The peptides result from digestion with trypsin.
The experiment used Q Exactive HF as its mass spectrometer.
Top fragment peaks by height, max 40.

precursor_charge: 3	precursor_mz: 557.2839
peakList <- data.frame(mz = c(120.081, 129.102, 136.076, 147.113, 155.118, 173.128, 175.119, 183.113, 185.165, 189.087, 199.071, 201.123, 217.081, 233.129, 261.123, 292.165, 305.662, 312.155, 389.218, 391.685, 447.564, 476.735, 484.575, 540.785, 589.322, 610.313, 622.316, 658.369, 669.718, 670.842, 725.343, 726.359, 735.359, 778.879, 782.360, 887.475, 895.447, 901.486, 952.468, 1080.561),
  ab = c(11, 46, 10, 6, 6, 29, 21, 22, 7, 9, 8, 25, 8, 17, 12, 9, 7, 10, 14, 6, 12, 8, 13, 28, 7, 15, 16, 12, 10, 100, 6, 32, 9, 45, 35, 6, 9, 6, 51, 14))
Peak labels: imm. F 120.081, imm. Y 136.076, a(2) 173.128, y(1) 175.119, b(2)-H2O 183.113, int. SE-CO 189.087, int. SE-H2O 199.071, b(2) 201.123, int. SE 217.081, int. PY-CO 233.129, int. PY 261.123, int. YK 292.165, y(4)(2+) 305.662, b(3)-H2O 312.155, int. PYK 389.218, y(6)(2+) 391.685, y(11)(3+) 447.564, y(8)(2+) 476.735, y(9)(2+) 540.785, y(4) 610.313, y(10)(2+) 622.316, y(11)(2+) 670.842, y(5) 725.343, y(12)-H2O(2+) 726.359, y(12)(2+) 735.359, y(13)(2+) 778.879, y(6) 782.360, y(7) 895.447, y(8) 952.468, y(9) 1080.561
Hits:
* LSEPYKGIGDC(+57.02)FKR [very strong, 99%]
Error: +0.3 ppm; Bond coverage: 11 of 13; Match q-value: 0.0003; Observed mass: 1668.830 Da